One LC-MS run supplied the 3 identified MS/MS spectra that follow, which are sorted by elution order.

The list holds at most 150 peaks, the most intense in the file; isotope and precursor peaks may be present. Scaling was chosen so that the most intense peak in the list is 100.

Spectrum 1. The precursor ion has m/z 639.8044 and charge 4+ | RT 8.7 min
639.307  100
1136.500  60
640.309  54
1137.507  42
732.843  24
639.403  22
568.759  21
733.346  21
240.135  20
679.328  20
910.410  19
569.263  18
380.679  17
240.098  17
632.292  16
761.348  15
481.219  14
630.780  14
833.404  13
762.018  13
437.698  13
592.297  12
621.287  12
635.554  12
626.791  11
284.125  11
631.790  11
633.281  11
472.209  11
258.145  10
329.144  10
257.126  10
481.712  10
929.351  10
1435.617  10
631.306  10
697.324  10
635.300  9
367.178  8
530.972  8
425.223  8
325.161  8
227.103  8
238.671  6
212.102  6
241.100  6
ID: QQQQHQNSIAEKPEGSSSGSATEK (prob. 90%)
Modifications: none; Matched intensity: 53%; Cleavages seen: 7 of 23; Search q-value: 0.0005; Precursor neutral mass: 2555.188 Da; Order not shown by the fragments: Q3-I9, E11-K12, P13-E14, G15-S17, G19-K24
Peak identities:
m/z 592.297: y6
m/z 679.328: y7
m/z 910.410: y10
m/z 1136.500: y12
m/z 568.759: y12++
m/z 697.324: y14++
m/z 732.843: y15++
m/z 257.126: b2
m/z 258.145: y2-H2O
m/z 240.098: b2-NH3
m/z 367.178: b3-H2O
m/z 632.292: b5-H2O
m/z 633.281: b5-NH3
m/z 380.679: b6-H2O++
m/z 437.698: b7-H2O++
m/z 481.219: b8-H2O++
m/z 481.712: b8-NH3++
m/z 635.300: precursor-H2O++++
m/z 635.554: precursor-NH3++++
m/z 227.103: internal PE
m/z 284.125: internal PEG
m/z 241.100: b2-NH3 isotope
m/z 569.263: y12++ isotope
m/z 733.346: y15++ isotope
m/z 1137.507: y12 isotope

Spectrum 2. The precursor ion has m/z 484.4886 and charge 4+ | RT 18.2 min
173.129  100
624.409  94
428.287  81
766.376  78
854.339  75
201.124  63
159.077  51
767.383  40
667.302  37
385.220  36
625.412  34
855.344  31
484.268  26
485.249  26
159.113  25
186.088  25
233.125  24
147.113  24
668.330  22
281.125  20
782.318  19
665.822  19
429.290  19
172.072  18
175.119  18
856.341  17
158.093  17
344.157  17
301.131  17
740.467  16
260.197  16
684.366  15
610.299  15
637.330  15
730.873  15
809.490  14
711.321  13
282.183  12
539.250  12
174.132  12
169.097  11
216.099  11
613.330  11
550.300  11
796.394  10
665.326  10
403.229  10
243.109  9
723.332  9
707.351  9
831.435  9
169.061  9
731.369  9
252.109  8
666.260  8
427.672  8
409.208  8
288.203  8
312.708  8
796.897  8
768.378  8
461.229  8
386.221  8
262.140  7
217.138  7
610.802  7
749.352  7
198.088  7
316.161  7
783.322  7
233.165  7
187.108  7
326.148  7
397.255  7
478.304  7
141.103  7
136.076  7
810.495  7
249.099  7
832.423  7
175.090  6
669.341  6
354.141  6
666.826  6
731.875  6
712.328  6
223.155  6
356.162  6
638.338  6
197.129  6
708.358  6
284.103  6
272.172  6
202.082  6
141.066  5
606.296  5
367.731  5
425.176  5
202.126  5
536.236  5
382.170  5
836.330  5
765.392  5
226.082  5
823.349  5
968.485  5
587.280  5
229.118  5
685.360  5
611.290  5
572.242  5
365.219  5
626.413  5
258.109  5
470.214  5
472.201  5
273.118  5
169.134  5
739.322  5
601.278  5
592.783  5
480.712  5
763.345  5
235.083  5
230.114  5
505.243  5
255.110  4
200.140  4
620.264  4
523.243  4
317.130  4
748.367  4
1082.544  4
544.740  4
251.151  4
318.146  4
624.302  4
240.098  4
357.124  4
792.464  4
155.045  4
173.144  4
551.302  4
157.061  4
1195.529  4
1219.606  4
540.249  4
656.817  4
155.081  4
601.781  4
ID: TGNAMIQHNHFASEHIK (prob. 99%)
Modifications: none; Matched intensity: 15%; Cleavages seen: 13 of 16; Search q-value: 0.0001; Precursor neutral mass: 1933.925 Da; Order not shown by the fragments: T1-G2, I6-Q7, S13-E14
Peak identities:
m/z 147.113: y1
m/z 260.197: y2
m/z 397.255: y3
m/z 613.330: y5
m/z 684.366: y6
m/z 831.435: y7
m/z 968.485: y8
m/z 1082.544: y9
m/z 1219.606: y10
m/z 610.299: y10++
m/z 730.873: y12++
m/z 796.394: y13++
m/z 159.077: b2
m/z 273.118: b3
m/z 344.157: b4
m/z 665.326: y11-H2O++
m/z 665.822: y11-NH3++
m/z 141.066: b2-H2O
m/z 255.110: b3-H2O
m/z 326.148: b4-H2O
m/z 316.161: a4
m/z 610.802: y10++ isotope
m/z 731.369: y12++ isotope
m/z 731.875: y12++ 2nd isotope
m/z 796.897: y13++ isotope
Likely also present: SAGQPVPALK (2+, m/z 484.28): b3 216.099, y4 428.287, y6 624.409, b7 637.330, y8 809.490

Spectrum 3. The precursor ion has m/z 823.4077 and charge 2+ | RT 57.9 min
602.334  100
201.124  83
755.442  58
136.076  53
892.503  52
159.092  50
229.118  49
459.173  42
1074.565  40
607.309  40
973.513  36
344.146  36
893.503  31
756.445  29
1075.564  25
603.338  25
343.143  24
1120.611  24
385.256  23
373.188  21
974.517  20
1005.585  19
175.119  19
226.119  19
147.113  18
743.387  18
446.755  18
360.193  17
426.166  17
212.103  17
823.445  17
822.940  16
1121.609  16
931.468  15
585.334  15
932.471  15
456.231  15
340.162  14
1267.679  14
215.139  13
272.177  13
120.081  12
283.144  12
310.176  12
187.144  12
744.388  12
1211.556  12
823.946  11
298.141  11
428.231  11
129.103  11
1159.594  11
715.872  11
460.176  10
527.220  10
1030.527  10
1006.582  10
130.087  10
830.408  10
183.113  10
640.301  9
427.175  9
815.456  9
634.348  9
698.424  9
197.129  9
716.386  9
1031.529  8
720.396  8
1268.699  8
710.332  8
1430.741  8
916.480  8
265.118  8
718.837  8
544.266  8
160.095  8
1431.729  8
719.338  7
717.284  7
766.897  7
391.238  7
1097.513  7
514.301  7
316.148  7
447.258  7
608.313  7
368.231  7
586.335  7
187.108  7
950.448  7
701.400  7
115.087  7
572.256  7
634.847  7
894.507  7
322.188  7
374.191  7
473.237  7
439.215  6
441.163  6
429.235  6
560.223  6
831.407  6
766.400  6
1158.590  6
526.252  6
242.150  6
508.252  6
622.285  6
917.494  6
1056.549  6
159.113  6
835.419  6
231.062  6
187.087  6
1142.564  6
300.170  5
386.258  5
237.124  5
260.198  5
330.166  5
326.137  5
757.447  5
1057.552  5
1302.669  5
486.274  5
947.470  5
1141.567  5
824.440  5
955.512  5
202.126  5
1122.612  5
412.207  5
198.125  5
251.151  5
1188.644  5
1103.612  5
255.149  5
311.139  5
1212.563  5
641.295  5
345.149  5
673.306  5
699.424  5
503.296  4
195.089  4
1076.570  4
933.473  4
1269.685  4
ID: DLDDLTGTNVPNMIK (prob. 99%)
Modifications: none; Matched intensity: 32%; Cleavages seen: 10 of 14; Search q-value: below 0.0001; Precursor neutral mass: 1644.801 Da; Order not shown by the fragments: D1-L2, G7-N9, P11-N12
Peak identities:
m/z 147.113: y1
m/z 260.198: y2
m/z 391.238: y3
m/z 602.334: y5
m/z 701.400: y6
m/z 973.513: y9
m/z 1074.565: y10
m/z 1302.669: y12
m/z 229.118: b2
m/z 344.146: b3
m/z 459.173: b4
m/z 572.256: b5
m/z 673.306: b6
m/z 129.103: y1-H2O
m/z 130.087: y1-NH3
m/z 955.512: y9-H2O
m/z 1056.549: y10-H2O
m/z 326.137: b3-H2O
m/z 441.163: b4-H2O
m/z 201.124: a2
m/z 316.148: a3
m/z 330.166: internal DLT
m/z 343.143: internal PNM
m/z 456.231: internal PNMI
m/z 202.126: a2 isotope
m/z 345.149: b3 isotope
m/z 460.176: b4 isotope
m/z 603.338: y5 isotope
m/z 974.517: y9 isotope
m/z 1057.552: y10-H2O isotope
m/z 1075.564: y10 isotope
m/z 1076.570: y10 2nd isotope
Likely also present: LTYFDIHGLAEPIR (2+, m/z 822.94): y1 175.119, b2 215.139, y3 385.256, y4 514.301, y5 585.334, b5 640.301, y6 698.424, y7 755.442, y8 892.503, b8 947.470, y9 1005.585, y10 1120.611, y11 1267.679, y12 1430.741

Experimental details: The digestion used trypsin. How were the ions fragmented? By HCD.